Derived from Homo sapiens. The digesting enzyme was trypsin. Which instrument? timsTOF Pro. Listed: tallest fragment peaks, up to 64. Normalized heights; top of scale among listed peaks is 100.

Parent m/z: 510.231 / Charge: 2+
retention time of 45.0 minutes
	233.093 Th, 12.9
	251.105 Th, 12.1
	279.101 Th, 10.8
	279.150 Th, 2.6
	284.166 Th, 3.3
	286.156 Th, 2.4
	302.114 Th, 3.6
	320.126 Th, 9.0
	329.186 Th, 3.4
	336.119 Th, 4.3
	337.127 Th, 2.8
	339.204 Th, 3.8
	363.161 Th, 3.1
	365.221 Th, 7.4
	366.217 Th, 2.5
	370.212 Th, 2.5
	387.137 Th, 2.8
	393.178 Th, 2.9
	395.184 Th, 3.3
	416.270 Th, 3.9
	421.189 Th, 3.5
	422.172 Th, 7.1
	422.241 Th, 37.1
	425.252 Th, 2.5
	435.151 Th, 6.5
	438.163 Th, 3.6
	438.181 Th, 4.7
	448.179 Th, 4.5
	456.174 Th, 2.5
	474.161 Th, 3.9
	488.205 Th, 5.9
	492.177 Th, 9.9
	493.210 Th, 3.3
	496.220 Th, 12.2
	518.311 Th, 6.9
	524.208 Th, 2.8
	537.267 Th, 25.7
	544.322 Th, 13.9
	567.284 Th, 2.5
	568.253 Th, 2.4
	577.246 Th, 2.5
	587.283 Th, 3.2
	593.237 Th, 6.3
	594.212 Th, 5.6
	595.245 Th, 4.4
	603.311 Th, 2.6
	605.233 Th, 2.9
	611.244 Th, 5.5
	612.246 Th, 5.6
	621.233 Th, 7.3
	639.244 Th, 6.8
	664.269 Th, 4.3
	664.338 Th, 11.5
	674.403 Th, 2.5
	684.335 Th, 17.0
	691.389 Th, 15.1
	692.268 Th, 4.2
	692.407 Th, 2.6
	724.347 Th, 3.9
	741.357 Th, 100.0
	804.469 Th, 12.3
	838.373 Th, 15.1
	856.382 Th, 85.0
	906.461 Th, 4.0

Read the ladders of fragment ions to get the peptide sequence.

The uncharged mass of the precursor at m/z 510.231 (2+) is 1018.447 Da.

Reading the y ions from the C-terminus, with water plus a proton (19.018) as the start:
y 365.221: +346.203 = a stretch of undetermined residues
y 422.241: +57.020 = G
y 537.267: +115.026 = D
y 684.335: +147.068 = F
y 741.357: +57.022 = G
y 856.382: +115.025 = D
From the last y ion to the intact peptide (MH+): 163.07 = Y

b series from the N-terminal end, starting value H+ (1.007):
b2 279.101: +278.094 = a gap that may be D + Y, or F + M, or M + M(+15.99) (this step gives no order)
b3 336.119: +57.018 = G

Combined: YDGFDG<gap 346.203>. These steps give only the mass of each gap.

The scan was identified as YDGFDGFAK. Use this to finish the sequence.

346.203: FAK, 346.200 by calculation
The peptide's calculated mass is 1018.440 Da.

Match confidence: 99%
Peak labels:
  365.221 y3
  422.241 y4
  537.267 y5
  684.335 y6
  741.357 y7
  856.382 y8
  279.101 b2
  336.119 b3
  838.373 y8-H2O
  251.105 a2
  320.126 int(DGF)
  435.151 int(DGFD)